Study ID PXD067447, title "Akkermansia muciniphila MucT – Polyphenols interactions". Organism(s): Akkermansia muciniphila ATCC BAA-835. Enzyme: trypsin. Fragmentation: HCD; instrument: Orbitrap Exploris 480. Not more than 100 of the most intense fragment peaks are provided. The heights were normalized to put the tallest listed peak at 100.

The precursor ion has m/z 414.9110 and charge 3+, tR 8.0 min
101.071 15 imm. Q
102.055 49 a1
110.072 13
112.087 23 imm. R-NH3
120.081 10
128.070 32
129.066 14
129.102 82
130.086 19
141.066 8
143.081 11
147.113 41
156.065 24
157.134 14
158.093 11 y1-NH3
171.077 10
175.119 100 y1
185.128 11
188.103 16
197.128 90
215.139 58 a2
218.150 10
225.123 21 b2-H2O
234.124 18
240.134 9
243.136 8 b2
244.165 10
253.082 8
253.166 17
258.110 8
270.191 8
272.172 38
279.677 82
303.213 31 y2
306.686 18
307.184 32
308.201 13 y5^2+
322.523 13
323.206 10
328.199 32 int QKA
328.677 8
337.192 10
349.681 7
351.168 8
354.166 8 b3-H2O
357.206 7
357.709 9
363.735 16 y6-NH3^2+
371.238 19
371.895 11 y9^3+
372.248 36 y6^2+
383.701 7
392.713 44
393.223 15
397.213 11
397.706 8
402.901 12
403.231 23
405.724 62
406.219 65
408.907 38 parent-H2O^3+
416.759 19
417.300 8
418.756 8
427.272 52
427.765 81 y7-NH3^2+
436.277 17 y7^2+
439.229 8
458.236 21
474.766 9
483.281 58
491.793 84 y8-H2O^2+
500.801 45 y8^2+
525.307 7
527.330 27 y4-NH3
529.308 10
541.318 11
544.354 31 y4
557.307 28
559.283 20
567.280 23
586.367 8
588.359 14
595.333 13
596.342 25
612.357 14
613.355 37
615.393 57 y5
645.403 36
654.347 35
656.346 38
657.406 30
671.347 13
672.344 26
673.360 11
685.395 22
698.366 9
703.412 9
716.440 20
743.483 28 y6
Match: ELEQKAQIKR 99%
Modified residues: none; Chemical formula: C53H95N17O17; Precursor mass error: +1.6 ppm; Matched intensity: 34%; Bonds covered: 8 of 9; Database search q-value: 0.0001; Protein match: Outer membrane chaperone Skp (OmpH) (Amuc_0405, B2UND1); Organism: Akkermansia muciniphila; Neutral mass: 1241.711 Da; Residues whose order the peaks leave open: Q7-I8